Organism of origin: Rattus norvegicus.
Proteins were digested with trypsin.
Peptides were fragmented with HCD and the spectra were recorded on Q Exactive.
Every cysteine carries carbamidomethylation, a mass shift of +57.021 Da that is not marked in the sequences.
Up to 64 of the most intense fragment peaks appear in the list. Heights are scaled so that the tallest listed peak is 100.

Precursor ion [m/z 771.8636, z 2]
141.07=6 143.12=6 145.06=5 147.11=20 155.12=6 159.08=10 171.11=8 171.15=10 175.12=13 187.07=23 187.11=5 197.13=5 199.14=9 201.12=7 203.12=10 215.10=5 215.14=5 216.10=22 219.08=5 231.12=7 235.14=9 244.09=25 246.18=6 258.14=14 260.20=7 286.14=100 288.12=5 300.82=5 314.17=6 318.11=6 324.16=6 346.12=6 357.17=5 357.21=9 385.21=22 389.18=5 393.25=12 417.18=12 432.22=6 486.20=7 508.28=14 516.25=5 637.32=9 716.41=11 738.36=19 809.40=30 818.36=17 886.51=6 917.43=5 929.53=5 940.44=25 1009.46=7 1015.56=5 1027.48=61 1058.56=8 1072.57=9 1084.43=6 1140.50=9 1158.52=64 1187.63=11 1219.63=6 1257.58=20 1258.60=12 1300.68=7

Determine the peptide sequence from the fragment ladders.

Precursor (2+) at m/z 771.8636: neutral mass 1541.713 Da.

y series from the C-terminal end, starting value H2O + H+ (19.018):
y1 147.11: +128.09 = K
y2 246.18: +99.07 = V
y3 393.25: +147.07 = F
y4 508.28: +115.03 = D
y5 637.32: +129.04 = E
y6 738.36: +101.04 = T
y7 809.40: +71.04 = A
y8 940.44: +131.04 = M
y9 1027.48: +87.04 = S
y10 1158.52: +131.04 = M
y11 1257.58: +99.06 = V
Spacing between the final y ion and MH+: 285.14 = tentatively E + R, or V + W, order unknown

The b-ion series, read from the N-terminus, with a start of 1.007 (one proton):
b? 187.07: +186.06 = tentatively W, or A + D, or E + G, order unknown
b? 286.14: +99.07 = V
b? 385.21: +99.07 = V
b? 516.25: +131.04 = M

Result: [186.06]VVMSMATEDFVK, incomplete where a mass is shown.

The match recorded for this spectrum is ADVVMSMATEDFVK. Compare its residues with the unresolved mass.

186.06 = AD (calculated 186.064)
The whole peptide comes to 1541.711 Da, against 1541.713 measured.

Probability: 0.99
Fragment ions: 286.14 (b3) | 1158.52 (y10) | 1027.48 (y9) | 809.40 (y7) | 940.44 (y8) | 187.07 (b2) | 385.21 (b4) | 147.11 (y1) | 1257.58 (y11) | 738.36 (y6) | 508.28 (y4) | 258.14 (a3) | 393.25 (y3) | 171.15 (int. VV-CO) | 203.12 (int. VM-CO) | 159.08 (a2) | 1140.50 (y10-H2O) | 357.21 (a4) | 637.32 (y5) | 199.14 (int. VV) | 1009.46 (y9-H2O) | 231.12 (int. VM) | 346.12 (int. TED) | 314.17 (int. DVV) | 246.18 (y2) | 215.10 (int. DV) | 187.11 (int. DV-CO) | 516.25 (b5) | 219.08 (int. MS)